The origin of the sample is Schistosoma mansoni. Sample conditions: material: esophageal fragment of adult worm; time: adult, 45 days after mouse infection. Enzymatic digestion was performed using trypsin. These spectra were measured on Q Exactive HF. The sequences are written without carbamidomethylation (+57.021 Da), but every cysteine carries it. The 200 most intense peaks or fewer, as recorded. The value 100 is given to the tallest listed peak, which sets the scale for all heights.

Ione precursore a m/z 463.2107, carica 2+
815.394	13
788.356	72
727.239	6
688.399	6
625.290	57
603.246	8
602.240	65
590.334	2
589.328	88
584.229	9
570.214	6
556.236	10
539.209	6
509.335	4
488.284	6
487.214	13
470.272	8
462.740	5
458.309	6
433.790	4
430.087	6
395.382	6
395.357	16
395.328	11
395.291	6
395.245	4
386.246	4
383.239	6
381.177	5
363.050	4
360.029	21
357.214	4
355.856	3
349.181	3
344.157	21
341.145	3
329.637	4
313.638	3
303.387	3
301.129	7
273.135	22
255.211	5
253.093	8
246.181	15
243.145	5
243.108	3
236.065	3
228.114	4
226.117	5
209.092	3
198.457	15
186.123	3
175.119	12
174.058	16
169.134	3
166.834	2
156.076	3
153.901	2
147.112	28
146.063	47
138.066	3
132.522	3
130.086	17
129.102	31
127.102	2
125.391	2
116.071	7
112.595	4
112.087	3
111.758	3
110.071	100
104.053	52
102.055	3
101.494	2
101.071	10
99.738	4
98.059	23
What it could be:
  HYFESSR, fairly confident, 90%
Mods: none
Chemical formula: C41H56N12O13
Matched intensity: 28%
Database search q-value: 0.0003
Observed mass: 924.407 Da
Order taken from the database: F3-E4
Labelled peaks:
m/z 102.06: immonium E
m/z 110.07: immonium H
m/z 112.09: immonium R-NH3
m/z 175.12: y1
m/z 273.14: a2
m/z 301.13: b2
m/z 349.18: y3
m/z 625.29: y5
m/z 788.36: y6
Likely also present: NKDEDPVTNQVK (3+, m/z 462.90): y1 147.11, b2 243.15, y2 246.18, b4 487.21, y4 488.28, y5 589.33, b5 602.24, y6 688.40